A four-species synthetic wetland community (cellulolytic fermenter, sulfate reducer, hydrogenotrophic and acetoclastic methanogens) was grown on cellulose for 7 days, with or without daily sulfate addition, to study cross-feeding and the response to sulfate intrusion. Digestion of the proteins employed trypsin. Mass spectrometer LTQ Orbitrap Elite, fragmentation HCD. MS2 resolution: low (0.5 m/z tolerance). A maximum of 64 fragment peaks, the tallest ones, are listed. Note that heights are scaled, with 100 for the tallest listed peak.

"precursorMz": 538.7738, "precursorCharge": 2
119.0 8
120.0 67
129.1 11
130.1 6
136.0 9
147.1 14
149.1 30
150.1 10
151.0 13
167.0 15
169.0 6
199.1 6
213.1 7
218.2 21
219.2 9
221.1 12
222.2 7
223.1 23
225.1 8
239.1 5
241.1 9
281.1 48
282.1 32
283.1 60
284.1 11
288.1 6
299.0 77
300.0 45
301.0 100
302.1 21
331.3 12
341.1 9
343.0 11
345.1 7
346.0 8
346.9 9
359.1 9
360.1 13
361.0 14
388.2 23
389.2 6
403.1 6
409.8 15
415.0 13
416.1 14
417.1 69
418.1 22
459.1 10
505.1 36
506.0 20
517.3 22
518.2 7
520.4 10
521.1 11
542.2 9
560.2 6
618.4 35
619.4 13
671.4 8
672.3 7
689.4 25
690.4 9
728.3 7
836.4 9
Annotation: y1 +K = 147.1, y2 +A = 218.2, y3 +I = 331.3, y4 +W = 517.3, y5 +T = 618.4, y6 +A = 689.4, y7 +F = 836.4, b2 +[-17.0265]-QE = 241.1, b3 +F = 388.2, b4 +A = 459.1, b5 +T = 560.2, y1-H2O = 129.1, y6-H2O = 671.4, b2-H2O = 223.1, b5-H2O = 542.2, b6-H2O = 728.3, a2 = 213.1, a3 = 360.1, immonium F = 120.0, b3 isotope = 389.2, y4 isotope = 518.2, y5 isotope = 619.4, y6 isotope = 690.4
Peptide call: [-17.0265]-QEFATWIAK
Certainty: confident, 99%
Calculated monoisotopic mass: 1075.5338 Da
Explained intensity: 30%
Bond coverage: 7 of 8
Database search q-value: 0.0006
Protein's organism: Ruminiclostridium cellulolyticum
Neutral mass: 1075.533 Da